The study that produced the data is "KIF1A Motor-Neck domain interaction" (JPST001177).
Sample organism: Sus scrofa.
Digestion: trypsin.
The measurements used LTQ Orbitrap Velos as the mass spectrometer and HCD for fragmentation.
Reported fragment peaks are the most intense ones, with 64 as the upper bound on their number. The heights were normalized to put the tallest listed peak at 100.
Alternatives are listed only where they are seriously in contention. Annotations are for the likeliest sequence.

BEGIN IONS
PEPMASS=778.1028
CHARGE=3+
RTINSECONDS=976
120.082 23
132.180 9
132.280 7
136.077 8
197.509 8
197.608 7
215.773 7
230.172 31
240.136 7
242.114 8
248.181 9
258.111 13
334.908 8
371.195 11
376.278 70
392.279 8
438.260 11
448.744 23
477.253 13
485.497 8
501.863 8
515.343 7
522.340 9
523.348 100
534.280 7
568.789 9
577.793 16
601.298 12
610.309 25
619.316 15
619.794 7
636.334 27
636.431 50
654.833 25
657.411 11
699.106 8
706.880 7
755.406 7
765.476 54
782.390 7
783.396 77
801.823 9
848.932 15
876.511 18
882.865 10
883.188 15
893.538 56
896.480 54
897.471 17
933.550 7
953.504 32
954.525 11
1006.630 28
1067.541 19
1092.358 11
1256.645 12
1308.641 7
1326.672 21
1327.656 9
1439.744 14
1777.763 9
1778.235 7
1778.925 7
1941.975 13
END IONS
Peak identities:
  120.082 immonium F
  230.172 tag ion
  258.111 int. QE
  371.195 int. IQE
  376.278 y1
  438.260 y5-H2O(2+)
  523.348 y2
  636.334 b4
  636.431 y3
  755.406 a5
  765.476 y4
  783.396 b5
  876.511 y5-NH3
  893.538 y5
  896.480 b6
  953.504 b7
  1006.630 y6
  1067.541 b8
  1308.641 b11-H2O
  1326.672 b11
  1439.744 b12
Candidate: [+229.1629]-M[+15.9949]SATFIGNSTAIQELFK[+229.1629] (confidence 60%); else [+229.1629]-MSSTFIGNSTAIQELFK[+229.1629] (confidence 25%)
Measured neutral mass: 2331.287 Da